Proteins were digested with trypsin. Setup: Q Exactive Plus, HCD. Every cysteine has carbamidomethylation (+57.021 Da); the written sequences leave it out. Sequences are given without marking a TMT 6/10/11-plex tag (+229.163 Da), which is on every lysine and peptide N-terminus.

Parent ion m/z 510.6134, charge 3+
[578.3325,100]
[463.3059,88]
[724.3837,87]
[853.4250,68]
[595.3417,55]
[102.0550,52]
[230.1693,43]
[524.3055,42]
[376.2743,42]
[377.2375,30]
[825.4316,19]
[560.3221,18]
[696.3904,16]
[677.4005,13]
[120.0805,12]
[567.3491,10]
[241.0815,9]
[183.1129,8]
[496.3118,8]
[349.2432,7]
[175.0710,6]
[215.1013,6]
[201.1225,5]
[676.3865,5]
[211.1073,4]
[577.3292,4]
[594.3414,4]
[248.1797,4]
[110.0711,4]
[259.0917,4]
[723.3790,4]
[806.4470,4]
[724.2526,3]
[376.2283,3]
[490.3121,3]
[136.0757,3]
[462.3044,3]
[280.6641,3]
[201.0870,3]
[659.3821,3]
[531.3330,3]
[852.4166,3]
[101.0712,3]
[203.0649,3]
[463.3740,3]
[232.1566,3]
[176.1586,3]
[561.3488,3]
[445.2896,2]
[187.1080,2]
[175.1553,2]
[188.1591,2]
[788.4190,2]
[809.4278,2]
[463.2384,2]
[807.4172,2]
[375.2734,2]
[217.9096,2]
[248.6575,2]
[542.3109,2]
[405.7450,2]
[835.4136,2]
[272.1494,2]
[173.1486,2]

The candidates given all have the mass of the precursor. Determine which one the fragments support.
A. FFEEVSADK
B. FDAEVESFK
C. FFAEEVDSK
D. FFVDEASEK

C, which is FFAEEVDSK. b and y ions that find a matching peak: 3 for A, 2 for B, 11 for C and 3 for D.

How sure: high
Annotation: immonium E (102.0550), immonium F (120.0805), int. DS-CO (175.0710), int. VD-CO (187.1080), int. AE (201.0870), int. DS (203.0649), int. VD (215.1013), tag ion (230.1693), y2 2+ (232.1566), int. EE-H2O (241.0815), int. EE (259.0917), y3-H2O 2+ (280.6641), a1 (349.2432), y1 (376.2743), b1 (377.2375), y2 (463.3059), a2 (496.3118), b2 (524.3055), y3-H2O (560.3221), a3 (567.3491), b3-H2O (577.3292), y3 (578.3325), b3 (595.3417), y4 (677.4005), a4 (696.3904), b4 (724.3837), y5 (806.4470), a5 (825.4316), b5-H2O (835.4136), b5 (853.4250)